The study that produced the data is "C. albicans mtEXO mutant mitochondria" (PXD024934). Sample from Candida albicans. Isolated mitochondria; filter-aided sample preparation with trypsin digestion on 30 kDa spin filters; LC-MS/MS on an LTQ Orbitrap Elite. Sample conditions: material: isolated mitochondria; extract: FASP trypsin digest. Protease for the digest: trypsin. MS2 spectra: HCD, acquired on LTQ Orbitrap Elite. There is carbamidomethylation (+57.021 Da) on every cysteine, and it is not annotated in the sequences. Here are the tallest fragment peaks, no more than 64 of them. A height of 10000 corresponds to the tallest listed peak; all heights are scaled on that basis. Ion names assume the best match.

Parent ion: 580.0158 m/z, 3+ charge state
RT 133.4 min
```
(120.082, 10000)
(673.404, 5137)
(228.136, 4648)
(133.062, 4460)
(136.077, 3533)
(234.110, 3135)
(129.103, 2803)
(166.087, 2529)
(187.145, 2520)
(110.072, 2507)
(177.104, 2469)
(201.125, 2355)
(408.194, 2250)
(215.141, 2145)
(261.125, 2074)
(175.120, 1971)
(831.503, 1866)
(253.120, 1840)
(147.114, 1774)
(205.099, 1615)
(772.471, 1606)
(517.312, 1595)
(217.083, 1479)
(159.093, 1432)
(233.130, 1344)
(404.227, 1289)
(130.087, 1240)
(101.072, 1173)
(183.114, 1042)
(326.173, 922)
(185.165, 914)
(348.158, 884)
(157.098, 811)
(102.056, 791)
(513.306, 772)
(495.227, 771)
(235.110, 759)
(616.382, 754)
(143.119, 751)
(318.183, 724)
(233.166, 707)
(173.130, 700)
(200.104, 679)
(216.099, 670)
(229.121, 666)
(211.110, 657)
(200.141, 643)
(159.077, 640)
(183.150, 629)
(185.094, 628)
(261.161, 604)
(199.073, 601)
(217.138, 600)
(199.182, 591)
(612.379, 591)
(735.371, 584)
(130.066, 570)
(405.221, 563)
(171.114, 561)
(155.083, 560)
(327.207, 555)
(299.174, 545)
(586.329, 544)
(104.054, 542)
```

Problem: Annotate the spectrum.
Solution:
175.12 y1 +R
404.23 y3 +TQ
517.31 y4 +I
616.38 y5 +V
673.40 y6 +G
772.47 y7 +V
215.14 b2 +TL
513.31 b5 +AQV
612.38 b6 +V
187.15 a2
101.07 Imm-Q

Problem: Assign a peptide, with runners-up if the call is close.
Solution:
- TLAQVVGPSIVGVITQR - 0.99

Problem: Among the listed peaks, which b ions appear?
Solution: b2, b5 and b6.

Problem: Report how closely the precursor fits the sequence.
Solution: Against the calculated m/z of 580.0122, the error is +6.2 ppm.

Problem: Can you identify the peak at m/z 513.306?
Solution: The ion observed at m/z 513.306 is b5. It represents the first 5 residues (TLAQV), charge 1+.

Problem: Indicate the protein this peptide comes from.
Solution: Major facilitator superfamily (MFS) profile domain-containing protein (CAALFM_C109220WA, Q5API4), residues 407 to 423.